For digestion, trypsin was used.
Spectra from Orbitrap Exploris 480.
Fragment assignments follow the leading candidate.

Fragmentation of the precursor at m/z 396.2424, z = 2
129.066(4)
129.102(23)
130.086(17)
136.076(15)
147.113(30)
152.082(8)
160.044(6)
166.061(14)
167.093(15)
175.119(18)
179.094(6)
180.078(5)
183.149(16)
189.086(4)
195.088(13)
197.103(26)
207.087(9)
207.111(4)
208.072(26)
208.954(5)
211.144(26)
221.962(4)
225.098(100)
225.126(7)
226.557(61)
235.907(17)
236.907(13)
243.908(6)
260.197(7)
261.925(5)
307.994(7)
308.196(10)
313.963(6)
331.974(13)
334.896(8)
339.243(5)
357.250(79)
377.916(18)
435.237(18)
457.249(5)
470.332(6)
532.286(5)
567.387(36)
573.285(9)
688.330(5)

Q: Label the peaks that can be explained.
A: 225.10 b2 | 357.25 y3 | 567.39 y5 | 147.11 y1 | 211.14 internal PL | 197.10 a2 | 129.10 y1-H2O | 435.24 b4 | 130.09 y1-NH3 | 183.15 internal PL-CO | 308.20 internal PLP | 207.09 b2-H2O | 260.20 y2 | 470.33 y4 | 532.29 b5

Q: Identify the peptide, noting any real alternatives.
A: SHPLPIK (confidence 99%)

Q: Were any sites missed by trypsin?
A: Missed cleavages: none.

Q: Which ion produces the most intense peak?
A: m/z 225.098, ion b2, the first 2 residues (SH), charge 1+.